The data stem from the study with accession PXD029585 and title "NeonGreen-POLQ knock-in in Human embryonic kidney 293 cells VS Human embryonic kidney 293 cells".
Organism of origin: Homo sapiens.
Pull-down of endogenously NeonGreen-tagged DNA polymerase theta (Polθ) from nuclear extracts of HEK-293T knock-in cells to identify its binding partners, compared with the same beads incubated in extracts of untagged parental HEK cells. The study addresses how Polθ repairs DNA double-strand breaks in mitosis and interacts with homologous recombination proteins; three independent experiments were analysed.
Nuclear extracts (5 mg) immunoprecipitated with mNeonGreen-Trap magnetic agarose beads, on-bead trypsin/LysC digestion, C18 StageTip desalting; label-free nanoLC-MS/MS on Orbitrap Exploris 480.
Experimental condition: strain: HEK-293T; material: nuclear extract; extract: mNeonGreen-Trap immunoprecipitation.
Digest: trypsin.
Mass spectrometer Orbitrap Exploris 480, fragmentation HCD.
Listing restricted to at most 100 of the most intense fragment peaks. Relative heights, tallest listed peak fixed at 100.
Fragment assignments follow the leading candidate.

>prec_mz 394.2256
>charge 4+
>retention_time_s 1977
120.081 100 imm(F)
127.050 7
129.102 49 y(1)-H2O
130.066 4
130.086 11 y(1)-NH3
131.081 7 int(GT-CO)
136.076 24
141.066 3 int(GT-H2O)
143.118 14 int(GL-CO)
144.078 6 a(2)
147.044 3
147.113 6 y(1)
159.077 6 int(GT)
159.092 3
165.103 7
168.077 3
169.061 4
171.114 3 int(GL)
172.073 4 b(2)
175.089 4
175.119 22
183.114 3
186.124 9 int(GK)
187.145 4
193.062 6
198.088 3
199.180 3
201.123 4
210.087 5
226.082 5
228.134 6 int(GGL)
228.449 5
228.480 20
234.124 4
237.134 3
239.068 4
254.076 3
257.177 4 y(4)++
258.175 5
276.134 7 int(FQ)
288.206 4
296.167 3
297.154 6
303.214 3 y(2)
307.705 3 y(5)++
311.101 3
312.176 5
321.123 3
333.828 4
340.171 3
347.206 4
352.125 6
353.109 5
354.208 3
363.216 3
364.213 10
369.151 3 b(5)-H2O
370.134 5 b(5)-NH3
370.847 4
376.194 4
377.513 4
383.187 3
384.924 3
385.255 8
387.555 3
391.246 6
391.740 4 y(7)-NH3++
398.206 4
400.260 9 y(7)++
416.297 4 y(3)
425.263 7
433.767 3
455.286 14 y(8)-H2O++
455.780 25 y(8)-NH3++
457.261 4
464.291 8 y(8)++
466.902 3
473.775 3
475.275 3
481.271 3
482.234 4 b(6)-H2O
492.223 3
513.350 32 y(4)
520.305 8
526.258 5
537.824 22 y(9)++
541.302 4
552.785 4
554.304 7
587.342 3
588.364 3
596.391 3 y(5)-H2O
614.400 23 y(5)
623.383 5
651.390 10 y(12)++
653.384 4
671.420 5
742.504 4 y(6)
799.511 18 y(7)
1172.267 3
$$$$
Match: NGTGGLFQGKTPLRK
Reliability: high, 99%
Precursor mass error: -0.2 ppm
Explained intensity: 56%
Backbone bonds with an ion: 11 of 14
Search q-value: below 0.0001
Precursor neutral mass: 1572.873 Da